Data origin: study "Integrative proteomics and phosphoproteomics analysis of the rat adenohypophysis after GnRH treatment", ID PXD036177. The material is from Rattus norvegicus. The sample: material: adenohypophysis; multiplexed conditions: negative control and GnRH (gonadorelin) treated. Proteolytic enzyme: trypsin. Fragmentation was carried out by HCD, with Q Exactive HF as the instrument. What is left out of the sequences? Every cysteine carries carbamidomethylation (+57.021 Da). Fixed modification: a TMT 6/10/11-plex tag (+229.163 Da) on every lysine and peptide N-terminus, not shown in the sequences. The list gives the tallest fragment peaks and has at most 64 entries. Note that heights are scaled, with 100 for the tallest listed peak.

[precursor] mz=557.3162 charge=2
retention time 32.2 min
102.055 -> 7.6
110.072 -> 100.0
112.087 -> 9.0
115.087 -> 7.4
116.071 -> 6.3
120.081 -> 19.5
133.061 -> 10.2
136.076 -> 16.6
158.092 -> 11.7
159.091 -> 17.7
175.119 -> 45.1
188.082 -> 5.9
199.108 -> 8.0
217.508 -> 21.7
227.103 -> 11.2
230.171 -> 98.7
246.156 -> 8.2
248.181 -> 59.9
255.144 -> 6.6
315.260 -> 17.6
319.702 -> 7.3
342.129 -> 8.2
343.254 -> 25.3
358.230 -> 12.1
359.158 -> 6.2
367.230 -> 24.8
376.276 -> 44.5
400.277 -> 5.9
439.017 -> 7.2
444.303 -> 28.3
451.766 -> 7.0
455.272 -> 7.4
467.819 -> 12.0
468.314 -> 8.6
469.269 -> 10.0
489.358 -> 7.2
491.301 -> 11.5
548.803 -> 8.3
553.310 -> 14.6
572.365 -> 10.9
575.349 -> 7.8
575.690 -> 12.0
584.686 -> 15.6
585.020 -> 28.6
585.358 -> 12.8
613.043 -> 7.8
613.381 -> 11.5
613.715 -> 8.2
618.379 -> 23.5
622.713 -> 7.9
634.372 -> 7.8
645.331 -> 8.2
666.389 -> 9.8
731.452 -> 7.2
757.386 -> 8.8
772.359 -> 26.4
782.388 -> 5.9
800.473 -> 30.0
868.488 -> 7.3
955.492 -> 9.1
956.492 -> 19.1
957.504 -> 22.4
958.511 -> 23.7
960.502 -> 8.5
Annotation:
immonium R-NH3: 112.087
immonium F: 120.081
immonium Y: 136.076
y1-NH3: 158.092
y1: 175.119
intact tag: 230.171
y2: 246.156
b1: 358.230
prec-NH3²⁺: 548.803
b3: 634.372
ID: QLYFSAR
Confidence: probable
Molecular formula: C49[13C]4H81N12[15N]O13
Calculated mass: 1112.6181 Da
Observed mass: 1112.618 Da
Order taken from the database: L2-Y3, F4-S5